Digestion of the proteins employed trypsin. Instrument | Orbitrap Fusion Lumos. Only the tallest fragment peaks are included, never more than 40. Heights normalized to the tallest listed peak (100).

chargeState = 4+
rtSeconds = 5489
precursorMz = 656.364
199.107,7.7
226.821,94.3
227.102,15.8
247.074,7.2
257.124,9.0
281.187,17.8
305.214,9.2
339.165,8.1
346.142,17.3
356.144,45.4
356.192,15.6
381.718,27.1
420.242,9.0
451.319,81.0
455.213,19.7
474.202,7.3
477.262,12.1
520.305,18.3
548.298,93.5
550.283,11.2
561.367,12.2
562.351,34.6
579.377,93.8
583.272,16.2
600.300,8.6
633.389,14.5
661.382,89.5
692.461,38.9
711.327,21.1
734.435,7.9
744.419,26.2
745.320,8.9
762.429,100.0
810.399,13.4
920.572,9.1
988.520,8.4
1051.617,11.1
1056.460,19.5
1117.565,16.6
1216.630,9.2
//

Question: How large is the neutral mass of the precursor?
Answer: 2621.427 Da, the result of (m/z minus 1.00728) times 4.

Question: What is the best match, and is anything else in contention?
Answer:
- [TMTpro]-DGALTPEEVQQVMDLLQK[TMTpro]	99%

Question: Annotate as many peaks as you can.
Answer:
762.429,b5
579.377,y2
548.298,b3
661.382,b4
451.319,y1
356.144,internal PEE
692.461,y3
562.351,y2-17
744.419,b5-18
711.327,internal PEEVQQ
455.213,internal PEEV
520.305,a3
346.142,internal VMD
1117.565,b8
583.272,internal PEEVQ
227.102,internal PE
356.192,internal VQQ
633.389,a4
561.367,y2-18
477.262,b2
1051.617,y6
1216.630,b9
305.214,whole tag
920.572,y5
420.242,b1
257.124,internal QQ
988.520,b7
734.435,a5
199.107,internal TP
474.202,internal QVMD
247.074,internal MD

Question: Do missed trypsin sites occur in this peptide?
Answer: Zero missed sites.

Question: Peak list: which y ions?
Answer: y1, y2, y3, y5 and y6.